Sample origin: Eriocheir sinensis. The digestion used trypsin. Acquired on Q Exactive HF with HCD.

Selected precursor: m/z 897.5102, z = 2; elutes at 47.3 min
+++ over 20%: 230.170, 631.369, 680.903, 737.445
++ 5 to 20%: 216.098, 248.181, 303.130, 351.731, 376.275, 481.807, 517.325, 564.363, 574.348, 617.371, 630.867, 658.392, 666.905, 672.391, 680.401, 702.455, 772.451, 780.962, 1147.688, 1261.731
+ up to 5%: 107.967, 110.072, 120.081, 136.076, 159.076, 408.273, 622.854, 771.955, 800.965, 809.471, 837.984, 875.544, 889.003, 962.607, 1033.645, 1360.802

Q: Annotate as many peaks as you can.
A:
  702.455 b2+ +[TMT6plex]-K[TMT6plex]D
  962.607 b4+ +LF
  1033.645 b5+ +A
  1147.688 b6+ +N
  574.348 b6++
  1261.731 b7+ +N
  631.369 b7++
  1360.802 b8+ +V
  680.903 b8++
  737.445 b9++ +L
  780.962 b10++ +S
  809.471 b11++ +G
  837.984 b12++ +G
  159.076 y2-H2O+
  216.098 y3-H2O+
  303.130 y4-H2O+
  622.854 b7-NH3++
  672.391 b8-NH3++
  771.955 b10-H2O++
  772.451 b10-NH3++
  800.965 b11-NH3++
  889.003 precursor-NH3++
  120.081 imm F
  230.170 whole tag

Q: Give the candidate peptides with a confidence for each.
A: [TMT6plex]-K[TMT6plex]DLFANNVLSGGT, confident, 99%